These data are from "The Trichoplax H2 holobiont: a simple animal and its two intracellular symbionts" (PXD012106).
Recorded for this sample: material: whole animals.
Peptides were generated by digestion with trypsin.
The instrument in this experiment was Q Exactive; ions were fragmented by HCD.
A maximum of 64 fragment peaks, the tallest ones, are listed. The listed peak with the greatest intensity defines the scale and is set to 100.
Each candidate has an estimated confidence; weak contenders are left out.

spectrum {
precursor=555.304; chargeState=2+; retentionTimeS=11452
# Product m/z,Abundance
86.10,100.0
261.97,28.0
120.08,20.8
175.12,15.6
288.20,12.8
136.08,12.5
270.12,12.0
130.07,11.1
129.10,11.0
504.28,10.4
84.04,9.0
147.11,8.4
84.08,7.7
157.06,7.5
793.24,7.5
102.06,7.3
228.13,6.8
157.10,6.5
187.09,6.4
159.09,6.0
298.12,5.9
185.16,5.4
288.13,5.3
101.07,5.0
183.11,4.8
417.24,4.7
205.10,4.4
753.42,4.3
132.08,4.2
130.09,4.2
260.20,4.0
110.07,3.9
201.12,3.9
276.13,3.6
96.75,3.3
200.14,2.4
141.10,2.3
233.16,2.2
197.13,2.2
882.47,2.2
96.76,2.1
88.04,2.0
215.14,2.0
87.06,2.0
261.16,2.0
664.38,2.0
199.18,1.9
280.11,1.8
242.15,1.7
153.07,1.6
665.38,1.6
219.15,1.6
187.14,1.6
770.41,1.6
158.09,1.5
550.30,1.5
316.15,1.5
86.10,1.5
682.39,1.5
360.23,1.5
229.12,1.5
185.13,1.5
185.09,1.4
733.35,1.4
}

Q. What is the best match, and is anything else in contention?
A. INEAFQFIK (prob. 0.98)

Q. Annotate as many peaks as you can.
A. 147.11 = y1, 260.20 = y2, 682.39 = y5, 753.42 = y6, 882.47 = y7, 228.13 = b2, 129.10 = y1-H2O, 130.09 = y1-NH3, 200.14 = a2, 84.04 = Imm-E-H2O, 84.08 = Imm-K-NH3, 86.10 = Imm-L/I, 87.06 = Imm-N, 101.07 = Imm-Q, 102.06 = Imm-E, 120.08 = Imm-F

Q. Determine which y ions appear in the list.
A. y1, y2, y5, y6 and y7.

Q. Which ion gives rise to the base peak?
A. You are looking at Imm-L/I at m/z 86.10, which corresponds to the immonium ion of leucine or isoleucine.

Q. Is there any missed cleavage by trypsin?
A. Zero missed sites.

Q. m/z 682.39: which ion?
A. m/z 682.39 represents y5, namely the last 5 residues (FQFIK), charge 1+.